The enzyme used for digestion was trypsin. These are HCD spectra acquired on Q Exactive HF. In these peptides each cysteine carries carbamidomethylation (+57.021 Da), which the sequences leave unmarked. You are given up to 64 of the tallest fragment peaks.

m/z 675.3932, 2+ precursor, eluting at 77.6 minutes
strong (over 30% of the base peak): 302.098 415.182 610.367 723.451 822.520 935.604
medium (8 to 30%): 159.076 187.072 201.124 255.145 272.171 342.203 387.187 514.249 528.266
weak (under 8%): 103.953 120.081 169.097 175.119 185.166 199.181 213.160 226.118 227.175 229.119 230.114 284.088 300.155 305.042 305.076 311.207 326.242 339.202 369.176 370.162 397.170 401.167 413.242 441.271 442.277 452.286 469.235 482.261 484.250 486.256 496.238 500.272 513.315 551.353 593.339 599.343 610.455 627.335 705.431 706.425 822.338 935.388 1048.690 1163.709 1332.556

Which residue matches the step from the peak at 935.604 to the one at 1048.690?
They sit 113.086 apart, and that matches leucine or isoleucine (L/I) (residue mass 113.084).

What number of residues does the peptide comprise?
Residues: 13.

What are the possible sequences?
1. DADIIVIPAGIPR: 0.99

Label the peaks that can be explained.
159.076 -> a2, 169.097 -> PA internal, 175.119 -> y1, 185.166 -> IV-CO internal, 187.072 -> b2, 199.181 -> II-CO internal, 201.124 -> DI-CO internal, 213.160 -> IV internal, 226.118 -> PAG internal, 227.175 -> II internal, 229.119 -> DI internal, 255.145 -> y2-NH3, 272.171 -> y2, 284.088 -> b3-H2O, 300.155 -> ADI internal, 302.098 -> b3, 326.242 -> IIV internal, 339.202 -> IPAG internal, 342.203 -> DII internal, 387.187 -> a4, 397.170 -> b4-H2O, 413.242 -> ADII internal, 415.182 -> b4, 441.271 -> DIIV internal, 442.277 -> y4, 500.272 -> a5, 513.315 -> y5, 528.266 -> b5, 593.339 -> y6-NH3, 599.343 -> a6, 610.367 -> y6, 627.335 -> b6, 706.425 -> y7-NH3, 723.451 -> y7, 822.520 -> y8, 935.604 -> y9, 1048.690 -> y10, 1163.709 -> y11

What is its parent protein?
Malate dehydrogenase (SMACR_07106, A0A8S8ZPP0), residues 70 to 82.

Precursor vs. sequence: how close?
The calculated m/z is 675.3930, so the error is +0.3 ppm.